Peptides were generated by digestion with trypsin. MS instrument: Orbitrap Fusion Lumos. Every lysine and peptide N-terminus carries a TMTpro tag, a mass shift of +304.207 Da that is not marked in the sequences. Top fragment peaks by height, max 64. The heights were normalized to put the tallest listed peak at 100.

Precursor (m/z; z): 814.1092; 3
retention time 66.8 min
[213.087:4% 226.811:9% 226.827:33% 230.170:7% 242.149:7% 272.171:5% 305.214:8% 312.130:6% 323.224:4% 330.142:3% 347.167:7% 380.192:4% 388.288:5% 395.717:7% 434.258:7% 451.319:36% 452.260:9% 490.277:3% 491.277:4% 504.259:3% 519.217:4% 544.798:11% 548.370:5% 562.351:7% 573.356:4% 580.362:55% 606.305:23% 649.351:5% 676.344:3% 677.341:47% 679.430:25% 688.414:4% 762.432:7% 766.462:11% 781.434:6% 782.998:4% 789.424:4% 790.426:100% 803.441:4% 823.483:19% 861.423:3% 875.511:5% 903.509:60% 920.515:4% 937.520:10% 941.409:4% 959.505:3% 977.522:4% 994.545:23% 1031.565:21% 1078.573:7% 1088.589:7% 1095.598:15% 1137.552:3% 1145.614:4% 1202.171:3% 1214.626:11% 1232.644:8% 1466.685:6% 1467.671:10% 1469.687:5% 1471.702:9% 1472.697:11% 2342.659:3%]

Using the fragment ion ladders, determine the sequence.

The precursor's neutral mass is 2439.306 Da, given m/z 814.1092 and charge 3+.

y ions read from the C-terminal end; the starting point is water plus a proton (19.018):
y1 451.319: +432.301 = K(+304.21)
y2 580.362: +129.043 = E
y3 679.430: +99.068 = V
y4 766.462: +87.032 = S
y5 823.483: +57.021 = G
y6 937.520: +114.037 = N
y7 994.545: +57.025 = G
y8 1095.598: +101.053 = T
Going from the last y ion to the whole peptide (MH+): 1344.72 = a gap (residues unknown)

b series (read from the N-terminus; start 1.007, a proton):
b1 434.258: +433.251 = E with the terminal +304.21
b2 491.277: +57.019 = G
b3 606.305: +115.028 = D
b4 677.341: +71.036 = A
b5 790.426: +113.085 = L/I
b6 903.509: +113.083 = L/I
b7 1031.565: +128.056 = Q
b8 1088.589: +57.024 = G
b9 1145.614: +57.025 = G
b10 1232.644: +87.030 = S

From b 1232.644, y 1095.598 and the neutral mass: 113.08 = L/I

matched_peptide = EGDALLQGGSLTGNGSVEK; calculated_mass = 2439.310 Da. The masses do not tell L from I, so that choice is not read from the ladders.

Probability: 99%
Annotated peaks: 242.149 (internal LQ), 305.214 (cleaved tag), 330.142 (internal QGGS), 434.258 (b_1), 451.319 (y_1), 491.277 (b_2), 562.351 (y_2-18), 580.362 (y_2), 606.305 (b_3), 649.351 (a_4), 677.341 (b_4), 679.430 (y_3), 762.432 (a_5), 766.462 (y_4), 790.426 (b_5), 823.483 (y_5), 875.511 (a_6), 903.509 (b_6), 937.520 (y_6), 977.522 (y_7-17), 994.545 (y_7), 1031.565 (b_7), 1078.573 (y_8-17), 1088.589 (b_8), 1095.598 (y_8), 1145.614 (b_9), 1214.626 (b_10-18), 1232.644 (b_10)